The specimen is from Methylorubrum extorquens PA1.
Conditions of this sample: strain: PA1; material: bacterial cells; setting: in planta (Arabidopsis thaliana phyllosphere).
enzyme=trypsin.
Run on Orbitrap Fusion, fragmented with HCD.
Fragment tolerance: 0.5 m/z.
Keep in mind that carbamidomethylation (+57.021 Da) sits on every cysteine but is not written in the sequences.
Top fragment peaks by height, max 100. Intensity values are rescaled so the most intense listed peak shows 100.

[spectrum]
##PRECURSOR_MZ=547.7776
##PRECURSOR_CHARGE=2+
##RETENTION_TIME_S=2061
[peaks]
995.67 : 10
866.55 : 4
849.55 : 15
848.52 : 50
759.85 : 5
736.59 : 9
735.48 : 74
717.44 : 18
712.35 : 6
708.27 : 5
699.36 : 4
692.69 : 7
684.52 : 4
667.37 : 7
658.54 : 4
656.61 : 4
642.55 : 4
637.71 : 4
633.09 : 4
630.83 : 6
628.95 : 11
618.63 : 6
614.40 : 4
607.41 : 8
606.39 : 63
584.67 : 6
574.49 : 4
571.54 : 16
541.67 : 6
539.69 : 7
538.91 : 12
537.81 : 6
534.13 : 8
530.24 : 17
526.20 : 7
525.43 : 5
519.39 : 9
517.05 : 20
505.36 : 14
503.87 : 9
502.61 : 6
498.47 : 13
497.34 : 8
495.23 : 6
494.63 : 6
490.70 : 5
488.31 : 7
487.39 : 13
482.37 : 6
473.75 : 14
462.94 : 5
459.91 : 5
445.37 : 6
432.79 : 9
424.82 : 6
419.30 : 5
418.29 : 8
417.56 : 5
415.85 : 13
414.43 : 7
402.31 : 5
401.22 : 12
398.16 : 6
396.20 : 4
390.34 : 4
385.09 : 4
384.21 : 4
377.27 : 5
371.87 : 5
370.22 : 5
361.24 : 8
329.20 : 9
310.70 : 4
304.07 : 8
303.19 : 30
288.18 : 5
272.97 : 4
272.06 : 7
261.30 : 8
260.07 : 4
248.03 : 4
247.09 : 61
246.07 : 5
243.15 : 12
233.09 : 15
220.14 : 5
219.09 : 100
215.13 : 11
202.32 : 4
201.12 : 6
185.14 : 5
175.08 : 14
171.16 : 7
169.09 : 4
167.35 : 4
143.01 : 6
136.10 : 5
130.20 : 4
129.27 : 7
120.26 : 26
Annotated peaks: 120.26 is immonium F; 175.08 is y1; 219.09 is a2; 247.09 is b2; 303.19 is y3; 401.22 is y4-NH3; 418.29 is y4; 487.39 is y5-H2O; 498.47 is y9^2+; 505.36 is y5; 538.91 is p-H2O^2+; 606.39 is y6; 607.41 is y6 isotope; 717.44 is y7-H2O; 735.48 is y7; 736.59 is y7 isotope; 848.52 is y8; 995.67 is y9
Peptide: VFIETSDGAR (99%)
PTMs: none
Calculated monoisotopic mass: 1093.5404 Da
Precursor error: +0.2 ppm
Intensity explained: 50%
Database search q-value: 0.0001
Observed mass: 1093.541 Da